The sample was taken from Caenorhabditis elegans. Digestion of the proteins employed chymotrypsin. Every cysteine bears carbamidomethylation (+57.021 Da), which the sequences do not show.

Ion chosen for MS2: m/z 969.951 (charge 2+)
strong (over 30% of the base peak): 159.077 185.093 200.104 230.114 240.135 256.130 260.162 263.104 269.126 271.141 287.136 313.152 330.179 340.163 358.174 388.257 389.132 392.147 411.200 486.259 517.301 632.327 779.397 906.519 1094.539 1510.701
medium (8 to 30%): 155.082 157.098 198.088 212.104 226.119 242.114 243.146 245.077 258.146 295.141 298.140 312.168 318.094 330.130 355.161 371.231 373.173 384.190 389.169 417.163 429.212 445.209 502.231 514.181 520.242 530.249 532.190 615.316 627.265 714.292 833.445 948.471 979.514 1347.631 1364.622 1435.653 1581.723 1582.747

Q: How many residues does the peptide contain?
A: Number of residues: 19.

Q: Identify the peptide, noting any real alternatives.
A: SAAGAASDDVDSIFDEKLQ, probability 99%

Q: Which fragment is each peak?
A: 159.077 (b2), 200.104 (int. AAG), 212.104 (b3-H2O), 230.114 (b3), 240.135 (int. EK-H2O), 245.077 (int. DE), 258.146 (int. EK), 260.162 (y2), 263.104 (int. FD), 269.126 (b4-H2O), 271.141 (int. AAGA), 287.136 (b4), 318.094 (int. SDD), 330.130 (int. DDV), 330.179 (a5), 340.163 (b5-H2O), 355.161 (int. DEK-H2O), 358.174 (b5), 371.231 (y3-NH3), 373.173 (int. DEK), 388.257 (y3), 389.132 (int. ASDD), 392.147 (int. FDE), 411.200 (b6-H2O), 417.163 (int. SDDV), 429.212 (b6), 486.259 (int. DEKL), 517.301 (y4), 520.242 (int. FDEK), 632.327 (y5), 779.397 (y6), 979.514 (y8), 1094.539 (y9), 1510.701 (y13), 1581.723 (y14)

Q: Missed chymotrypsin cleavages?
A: The chain stayed uncut after F14 and L18, which makes 2.

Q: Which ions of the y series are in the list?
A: y2, y3, y4, y5, y6, y8, y9, y13 and y14.

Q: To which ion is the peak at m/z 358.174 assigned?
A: The identity of the m/z 358.174 peak is b5: the first 5 residues (SAAGA), charge 1+.

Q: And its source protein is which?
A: Uncharacterized protein C16C10.8 (C16C10.8, Q09464), residues 219 to 237.